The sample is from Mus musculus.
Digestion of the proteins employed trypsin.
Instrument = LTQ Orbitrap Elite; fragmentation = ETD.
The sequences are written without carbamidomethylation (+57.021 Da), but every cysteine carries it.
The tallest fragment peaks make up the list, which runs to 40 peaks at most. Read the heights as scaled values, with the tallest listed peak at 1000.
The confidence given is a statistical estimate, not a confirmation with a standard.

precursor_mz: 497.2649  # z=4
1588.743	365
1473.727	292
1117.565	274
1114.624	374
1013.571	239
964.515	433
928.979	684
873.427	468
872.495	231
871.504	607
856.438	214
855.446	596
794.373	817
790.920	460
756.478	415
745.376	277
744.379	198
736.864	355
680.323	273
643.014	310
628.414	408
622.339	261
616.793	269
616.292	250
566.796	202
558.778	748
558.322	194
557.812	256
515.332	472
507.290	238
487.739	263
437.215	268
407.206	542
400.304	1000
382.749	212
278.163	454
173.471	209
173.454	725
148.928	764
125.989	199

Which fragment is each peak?
278.16,z2
407.21,z3
744.38,z6
873.43,z7
437.22,z7++
487.74,z8++
558.78,z10++
616.29,z11++
680.32,z12++
736.86,z13++
794.37,z14++
400.30,c3
515.33,c4
628.41,c5
756.48,c6
871.50,c7
1013.57,c9
507.29,c9++
1114.62,c10
557.81,c10++
622.34,c11++
790.92,c14++
855.45,c15++
928.98,c16++
1473.73,z13+H
1588.74,z14+H
616.79,z11++ M+1

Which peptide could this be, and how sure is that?
IIRDLQDAATELSHEFK - high, 99%

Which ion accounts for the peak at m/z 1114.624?
Identity of m/z 1114.624: c10 - the first 10 residues (IIRDLQDAAT), charge 1+.

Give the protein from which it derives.
FYVE and coiled-coil domain-containing protein 1 (Fyco1, Q8VDC1), residues 13 to 29.

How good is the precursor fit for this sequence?
From the calculated m/z, 497.2627, an error of +4.4 ppm follows.